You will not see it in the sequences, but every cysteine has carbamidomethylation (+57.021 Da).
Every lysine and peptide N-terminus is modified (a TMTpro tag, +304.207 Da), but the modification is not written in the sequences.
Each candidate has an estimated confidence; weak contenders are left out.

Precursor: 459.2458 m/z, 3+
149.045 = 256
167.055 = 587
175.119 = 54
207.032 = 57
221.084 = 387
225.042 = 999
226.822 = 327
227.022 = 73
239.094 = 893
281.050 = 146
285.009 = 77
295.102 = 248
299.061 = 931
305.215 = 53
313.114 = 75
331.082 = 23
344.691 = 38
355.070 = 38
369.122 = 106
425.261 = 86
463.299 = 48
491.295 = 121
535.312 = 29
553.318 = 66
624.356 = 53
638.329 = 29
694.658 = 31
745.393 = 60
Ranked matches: {"WM(ox)NAQHLR": 0.90}
Intensity explained: 9% | Taxon: Bdellovibrio bacteriovorus | Measured neutral mass: 1374.716 Da | Order taken from the database: H6-L7
Explained peaks:
175.119: y1
305.215: cleaved tag
425.261: y3
463.299: a1
491.295: b1
535.312: y4-H2O
553.318: y4
624.356: y5
638.329: b2

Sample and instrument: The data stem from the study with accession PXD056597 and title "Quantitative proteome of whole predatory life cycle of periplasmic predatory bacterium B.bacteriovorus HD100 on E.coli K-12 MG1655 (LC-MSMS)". The sample analysed here came from Bdellovibrio bacteriovorus HD100. Sample conditions: strain: HD100 and K-12 MG1655; material: cell pellet; genotype: wild type; medium: Ca/HEPES buffer. The enzyme used for digestion was trypsin. Note that the instrument was Orbitrap Fusion Lumos.